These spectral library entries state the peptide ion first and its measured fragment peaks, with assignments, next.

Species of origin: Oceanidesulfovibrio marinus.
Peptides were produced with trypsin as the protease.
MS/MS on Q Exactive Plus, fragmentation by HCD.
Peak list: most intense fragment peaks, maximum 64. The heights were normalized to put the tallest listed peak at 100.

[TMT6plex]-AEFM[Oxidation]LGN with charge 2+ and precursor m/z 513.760
376.275,100%
120.081,93% (Imm-F)
230.170,92% (whole tag)
136.076,87%
619.328,70%
676.382,68%
766.400,62%
490.319,62%
577.317,60% (b3)
464.270,55%
563.338,40%
133.061,40% (y1)
724.353,38% (b4)
173.056,32% (y2-NH3)
555.333,30%
702.402,29%
102.055,28% (Imm-E)
110.072,25%
187.071,24%
190.082,23% (y2)
393.233,21%
212.103,20%
584.811,18%
245.077,18%
159.076,17%
430.249,17% (b2)
660.355,16% (b4-CH4SO)
377.205,16%
328.113,16%
400.275,16%
362.680,15%
167.081,15%
637.872,14%
175.119,13%
490.288,13%
473.292,12%
141.066,12%
501.322,11%
257.171,11%
738.405,10%
310.169,10%
539.339,10%
220.255,10%
279.097,10%
674.406,10%
217.082,9%
659.354,9%
219.149,8%
365.237,8%
346.123,8%
535.344,8%
313.243,8%
841.425,7%
373.225,7%
216.144,7%
184.108,7%
580.360,7%
213.087,7%
801.470,7%
495.324,7%
171.113,7%
269.662,6%
436.276,6%
858.492,6%
Match confidence: 0.99

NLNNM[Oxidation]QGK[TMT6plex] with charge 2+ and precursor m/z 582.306
433.297,100% (y2)
561.355,66% (y3)
200.139,60% (a2)
228.134,37% (b2)
376.275,21% (y1)
544.328,19% (y3-NH3)
758.435,16% (y5-CH4SO)
354.699,13% (y4^2+)
708.390,13% (y4)
221.534,13%
110.072,12%
644.392,12% (y4-CH4SO)
342.176,12% (b3)
230.170,11% (whole tag)
872.481,11% (y6-CH4SO)
678.398,11%
428.229,10%
229.093,9% (NN internal)
936.478,9% (y6)
325.150,9% (b3-NH3)
183.112,9%
822.433,9% (y5)
359.100,9%
141.102,8%
376.128,7% (NNM[Oxidation] internal)
211.108,7% (b2-NH3)
408.231,7%
155.118,7%
262.085,7% (NM[Oxidation] internal)
451.715,6%
411.200,6%
308.123,6%
439.193,6% (b4-NH3)
175.118,6%
419.715,6%
346.185,6% (y4-NH3^2+)
362.694,5%
518.275,5%
235.107,5%
307.140,5%
541.796,5%
855.451,5%
585.354,5%
460.227,5% (y6-NH3^2+)
411.720,5% (y5^2+)
551.278,5%
456.219,4% (b4)
489.763,4%
212.066,4%
539.255,4% (b5-CH4SO)
815.454,4%
429.265,4%
248.181,4%
919.449,4% (y6-NH3)
432.294,4%
550.306,4% (precursor-CH4SO^2+)
947.441,3%
359.064,3%
571.338,3%
443.281,3%
313.178,3%
481.249,3%
521.766,3%
442.710,3%
Match confidence: 0.99